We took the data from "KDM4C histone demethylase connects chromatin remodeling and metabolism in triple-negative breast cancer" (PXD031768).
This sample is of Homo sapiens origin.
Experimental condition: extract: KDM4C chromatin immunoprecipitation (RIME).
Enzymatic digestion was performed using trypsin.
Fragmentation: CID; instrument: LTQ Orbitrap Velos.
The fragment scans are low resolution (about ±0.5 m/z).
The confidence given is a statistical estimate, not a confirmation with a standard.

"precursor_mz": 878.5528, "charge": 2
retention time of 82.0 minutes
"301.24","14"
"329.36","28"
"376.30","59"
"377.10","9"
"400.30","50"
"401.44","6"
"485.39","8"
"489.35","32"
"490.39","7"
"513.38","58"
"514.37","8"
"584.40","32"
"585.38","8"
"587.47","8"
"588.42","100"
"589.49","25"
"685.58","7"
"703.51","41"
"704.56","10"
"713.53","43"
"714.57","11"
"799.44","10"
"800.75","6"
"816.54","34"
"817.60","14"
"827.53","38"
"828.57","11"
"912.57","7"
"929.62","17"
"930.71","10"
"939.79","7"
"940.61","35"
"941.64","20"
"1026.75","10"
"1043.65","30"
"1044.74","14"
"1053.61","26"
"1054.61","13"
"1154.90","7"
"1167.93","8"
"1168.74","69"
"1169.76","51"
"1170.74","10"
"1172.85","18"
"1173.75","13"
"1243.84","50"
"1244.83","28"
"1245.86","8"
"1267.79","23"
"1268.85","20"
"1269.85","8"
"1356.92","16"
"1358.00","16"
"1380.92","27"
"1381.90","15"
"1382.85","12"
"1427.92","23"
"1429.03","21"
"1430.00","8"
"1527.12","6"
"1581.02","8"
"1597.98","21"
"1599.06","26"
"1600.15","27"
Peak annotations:
a1	301.24
b1	329.36
y1	376.30
y1 isotope	377.10
b2	400.30
b2 isotope	401.44
a3	485.39
y2	489.35
y2 isotope	490.39
b3	513.38
b3 isotope	514.37
b4	584.40
b4 isotope	585.38
y3	588.42
y3 isotope	589.49
y4	703.51
y4 isotope	704.56
b5	713.53
b5 isotope	714.57
y5	816.54
y5 isotope	817.60
b6	827.53
b6 isotope	828.57
y6	929.62
y6 isotope	930.71
b7	940.61
b7 isotope	941.64
y7-NH3	1026.75
y7	1043.65
y7 isotope	1044.74
b8	1053.61
b8 isotope	1054.61
y8-H2O	1154.90
b9	1168.74
b9 isotope	1169.76
y8	1172.85
y8 isotope	1173.75
y9	1243.84
y9 isotope	1244.83
b10	1267.79
b10 isotope	1268.85
y10	1356.92
y10 isotope	1358.00
b11	1380.92
b11 isotope	1381.90
y11	1427.92
y11 isotope	1429.03
Match: [TMT6plex]-VAIAENLLDVIK[TMT6plex]
P(correct): 99%
PTMs: a TMT 6/10/11-plex tag on the N-terminus and a TMT 6/10/11-plex tag on K12
Elemental formula: C75[13C]8H144N16[15N]2O22
Theoretical neutral mass: 1755.0912 Da
Precursor error: -0.1 ppm
Share of listed intensity explained: 87%
Protein match: Protein ELYS (AHCTF1, Q8WYP5)
Organism: Homo sapiens
Residues whose order the peaks leave open: none